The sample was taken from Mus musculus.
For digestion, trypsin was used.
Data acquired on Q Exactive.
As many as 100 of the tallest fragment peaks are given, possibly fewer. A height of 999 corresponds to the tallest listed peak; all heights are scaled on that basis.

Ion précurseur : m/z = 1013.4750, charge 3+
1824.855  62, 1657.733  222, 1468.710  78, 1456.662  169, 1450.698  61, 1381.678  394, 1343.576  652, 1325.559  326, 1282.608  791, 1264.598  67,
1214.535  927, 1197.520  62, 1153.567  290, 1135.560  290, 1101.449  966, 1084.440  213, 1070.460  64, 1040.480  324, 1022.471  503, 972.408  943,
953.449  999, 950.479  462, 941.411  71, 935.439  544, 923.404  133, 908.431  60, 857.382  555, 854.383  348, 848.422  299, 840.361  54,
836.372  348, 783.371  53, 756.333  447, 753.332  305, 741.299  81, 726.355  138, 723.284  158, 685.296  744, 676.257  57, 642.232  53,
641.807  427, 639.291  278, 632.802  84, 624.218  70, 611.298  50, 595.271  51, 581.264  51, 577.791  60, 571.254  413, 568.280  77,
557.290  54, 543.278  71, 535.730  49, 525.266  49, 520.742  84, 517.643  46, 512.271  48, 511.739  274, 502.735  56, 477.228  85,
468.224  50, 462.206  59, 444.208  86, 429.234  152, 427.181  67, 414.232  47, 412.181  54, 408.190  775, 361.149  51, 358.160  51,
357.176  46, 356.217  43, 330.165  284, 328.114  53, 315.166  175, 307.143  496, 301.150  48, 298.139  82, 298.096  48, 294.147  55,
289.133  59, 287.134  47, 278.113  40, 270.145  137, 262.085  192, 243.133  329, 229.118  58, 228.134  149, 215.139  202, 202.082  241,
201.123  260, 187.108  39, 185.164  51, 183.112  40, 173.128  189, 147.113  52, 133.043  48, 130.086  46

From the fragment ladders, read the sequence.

Given a precursor m/z of 1013.4750 and a charge of 3+, the neutral mass equals 3037.403 Da.

Stepping through the y ions from the C-terminus, beginning from water plus a proton (19.018):
y1 147.113: +128.095 = K
y2 307.143: +160.030 = C(+57.02)
y3 408.190: +101.047 = T
y4 571.254: +163.064 = Y
y5 685.296: +114.042 = N
y6 756.333: +71.037 = A
y7 857.382: +101.049 = T
y8 972.408: +115.026 = D
y9 1101.449: +129.041 = E
y10 1214.535: +113.086 = L/I
y11 1343.576: +129.041 = E
y12 1456.662: +113.086 = L/I
y14 1657.733: +201.071 = a gap (could be N + S, in either order)
From: last y ion; to: whole peptide (MH+); difference: 1380.68 = an unresolved gap

Stepping through the b ions from the N-terminus, beginning from a proton (1.007):
b? 639.291: +638.284 = an unresolved gap
b? 753.332: +114.041 = N
b? 854.383: +101.051 = T
b? 953.449: +99.066 = V
b? 1040.480: +87.031 = S
b? 1153.567: +113.087 = L/I
b? 1282.608: +129.041 = E
b? 1381.678: +99.070 = V
b? 1468.710: +87.032 = S

Given the precursor mass, the b ion at 1468.710 and the y ion at 1456.662 break bonds that are 114.05 apart: N

These singly charged ions give only part of the sequence: (638.284 Da)NTVSLEVSNLELEDTANYTC(cam)K. L = Leu or Ile.

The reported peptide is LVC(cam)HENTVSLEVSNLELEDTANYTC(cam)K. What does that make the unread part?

638.284: LVC(cam)HE, 638.285 by calculation
Peptide mass: 3037.401 Da (calculated).

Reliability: 99%
Peak annotations:
ion	m/z
y1-NH3	130.086
Imm-C(cam)	133.043
y1	147.113
internal-TV-CO	173.128
internal-TV-H2O	183.112
a2	185.164
internal-VS	187.108
internal-TV	201.123
internal-SN	202.082
internal-LE-CO	215.139
internal-NL	228.134
internal-EV	229.118
internal-LE	243.133
internal-TC(cam)	262.085
internal-NY	278.113
internal-TAN	287.134
y2-H2O	289.133
internal-C(cam)H	298.096
internal-VSN	301.150
y2	307.143
internal-NTV	315.166
internal-SLE	330.165
internal-LEL	356.217
internal-NLE	357.176
internal-LED	358.160
y3	408.190
internal-VSNL	414.232
internal-VSLE	429.234
internal-ENTV	444.208
b8-H2O++	468.224
b8++	477.228
b9-H2O++	511.739
b9++	520.742
b10-H2O++	568.280
y4	571.254
a5	611.298
b11-H2O++	632.802
b5	639.291
b11++	641.807
y5	685.296
b6	753.332
y6	756.333
b14-NH3++	783.371
b7-H2O	836.372
y7-NH3	840.361
b15++	848.422
b7	854.383
y7	857.382
b8-H2O	935.439
b8	953.449
y8	972.408
b9-H2O	1022.471
b9	1040.480
y9	1101.449
b10-H2O	1135.560
b10	1153.567
y10	1214.535
b11-H2O	1264.598
b11	1282.608
y11-H2O	1325.559
y11	1343.576
b12	1381.678
b13-H2O	1450.698
y12	1456.662
b13	1468.710
y14	1657.733